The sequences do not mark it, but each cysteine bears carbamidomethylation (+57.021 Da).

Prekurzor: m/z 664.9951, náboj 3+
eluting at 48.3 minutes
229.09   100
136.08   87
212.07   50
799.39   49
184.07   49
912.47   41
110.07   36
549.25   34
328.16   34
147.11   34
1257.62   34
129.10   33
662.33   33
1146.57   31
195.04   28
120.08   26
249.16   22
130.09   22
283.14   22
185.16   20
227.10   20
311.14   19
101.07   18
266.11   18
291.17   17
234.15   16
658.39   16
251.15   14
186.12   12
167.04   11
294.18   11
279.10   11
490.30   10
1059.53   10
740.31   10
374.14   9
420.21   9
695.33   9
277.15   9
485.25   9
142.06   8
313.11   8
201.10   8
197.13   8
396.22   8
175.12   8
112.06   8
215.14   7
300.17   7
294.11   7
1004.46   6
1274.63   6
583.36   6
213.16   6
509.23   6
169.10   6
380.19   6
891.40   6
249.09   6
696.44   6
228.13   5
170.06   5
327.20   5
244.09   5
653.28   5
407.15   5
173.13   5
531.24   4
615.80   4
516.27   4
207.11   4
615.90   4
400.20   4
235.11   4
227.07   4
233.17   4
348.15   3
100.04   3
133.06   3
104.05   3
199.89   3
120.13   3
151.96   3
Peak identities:
  147.11 y1 +K
  234.15 y2 +S
  291.17 y3 +G
  420.21 y4 +E
  549.25 y5 +E
  662.33 y6 +I
  799.39 y7 +H
  400.20 y7(2+)
  912.47 y8 +I
  1059.53 y9 +F
  1146.57 y10 +S
  1274.63 y11 +Q
  695.33 y12(2+) +D
  229.09 b2 +NN
  328.16 b3 +V
  129.10 y1-18
  130.09 y1-17
  531.24 y5-18
  1257.62 y11-17
  212.07 b2-17
  311.14 b3-17
  201.10 a2
  300.17 a3
  185.16 internal VL-28
  207.11 internal SF-28
  213.16 internal VL
  235.11 internal SF
  244.09 internal DQ
  249.16 internal LY-28
  251.15 internal IH
  277.15 internal LY
  279.10 internal YD
  327.20 internal NVL
  380.19 internal HIE
  485.25 internal SFIH
  509.23 internal HIEE
  101.07 Imm-Q
  110.07 Imm-H
  120.08 Imm-F
  136.08 Imm-Y
ID: NNVLYDQSFIHIEEGSK
Confidence in the match: near certain, 99%
Modifications: none | Formula: C88H133N23O30 | Calculated mass: 1991.9589 Da | Matched intensity: 70% | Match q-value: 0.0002 | Source protein: FeS assembly protein SufD (sufD, S5ZV01) | Precursor neutral mass: 1991.963 Da

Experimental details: Sample details: organism: Treponema pedis; material: cell pellet. The digest was prepared with trypsin. The experiment used Q Exactive as its mass spectrometer.